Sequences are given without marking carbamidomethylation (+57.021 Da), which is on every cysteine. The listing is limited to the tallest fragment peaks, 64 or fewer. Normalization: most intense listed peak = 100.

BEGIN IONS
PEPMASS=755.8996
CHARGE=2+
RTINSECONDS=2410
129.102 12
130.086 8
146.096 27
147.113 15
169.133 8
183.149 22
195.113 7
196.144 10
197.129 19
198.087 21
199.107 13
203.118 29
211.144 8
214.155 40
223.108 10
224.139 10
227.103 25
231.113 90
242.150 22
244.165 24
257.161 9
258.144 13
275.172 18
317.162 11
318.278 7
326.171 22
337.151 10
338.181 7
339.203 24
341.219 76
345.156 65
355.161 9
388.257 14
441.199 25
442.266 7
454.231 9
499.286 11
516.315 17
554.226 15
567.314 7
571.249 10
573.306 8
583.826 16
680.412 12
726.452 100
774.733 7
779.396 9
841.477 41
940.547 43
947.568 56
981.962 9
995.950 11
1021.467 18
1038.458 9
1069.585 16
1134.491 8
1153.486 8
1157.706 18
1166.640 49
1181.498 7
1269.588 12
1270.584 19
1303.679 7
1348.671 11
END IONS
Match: [Delta:H(2)C(2)]-FGNPEVDPIQIQK
Conf.: 0.80
Could also be: nothing close
Precursor neutral mass: 1509.785 Da
Annotation:
* 129.10 = y1-H2O
* 130.09 = y1-NH3
* 146.10 = a1
* 147.11 = y1
* 183.15 = int(PI-CO)
* 199.11 = int(PE-CO)
* 203.12 = a2
* 211.14 = int(PI)
* 214.16 = int(IQ-CO)
* 227.10 = int(PE)
* 231.11 = b2
* 242.15 = int(IQ)
* 257.16 = y2-H2O
* 258.14 = y2-NH3
* 275.17 = y2
* 317.16 = a3
* 326.17 = int(PEV)
* 339.20 = int(PIQ)
* 345.16 = b3
* 388.26 = y3
* 441.20 = int(PEVD)
* 454.23 = int(DPIQ)
* 499.29 = y4-NH3
* 516.32 = y4
* 554.23 = b5-NH3
* 571.25 = b5
* 583.83 = y10++
* 726.45 = y6
* 841.48 = y7
* 940.55 = y8
* 1069.59 = y9
* 1166.64 = y10

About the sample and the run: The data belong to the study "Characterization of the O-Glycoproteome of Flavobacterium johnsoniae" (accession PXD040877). Sampled organism(s): Flavobacterium johnsoniae UW101. The sample: strain: UW101; extract: SDS-PAGE gel bands, trypsin digest. Digested with trypsin. The measurements were made on Orbitrap Fusion Lumos.